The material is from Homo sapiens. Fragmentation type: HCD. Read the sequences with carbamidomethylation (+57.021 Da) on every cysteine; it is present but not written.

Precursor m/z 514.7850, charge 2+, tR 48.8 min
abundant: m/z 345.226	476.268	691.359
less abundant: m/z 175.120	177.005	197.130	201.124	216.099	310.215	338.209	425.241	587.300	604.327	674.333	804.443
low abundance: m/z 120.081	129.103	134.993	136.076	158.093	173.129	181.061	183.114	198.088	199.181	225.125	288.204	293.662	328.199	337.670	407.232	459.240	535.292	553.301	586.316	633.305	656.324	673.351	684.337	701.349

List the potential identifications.
[Gln->pyro-Glu]-QLISQMGIR (firm, 99%)

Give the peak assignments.
- 175.120: y1
- 288.204: y2
- 345.226: y3
- 476.268: y4
- 604.327: y5
- 691.359: y6
- 804.443: y7
- 225.125: b2
- 338.209: b3
- 425.241: b4
- 553.301: b5
- 684.337: b6
- 158.093: y1-NH3
- 328.199: y3-NH3
- 459.240: y4-NH3
- 587.300: y5-NH3
- 673.351: y6-H2O
- 674.333: y6-NH3
- 337.670: y6-NH3++
- 407.232: b4-H2O
- 535.292: b5-H2O
- 197.130: a2
- 310.215: a3
- 173.129: internal-IS-CO
- 183.114: internal-IS-H2O
- 198.088: internal-SQ-H2O
- 201.124: internal-IS
- 216.099: internal-SQ

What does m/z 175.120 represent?
At m/z 175.120: y1, corresponding to the last residue (R), charge 1+.

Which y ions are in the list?
y1, y2, y3, y4, y5, y6 and y7.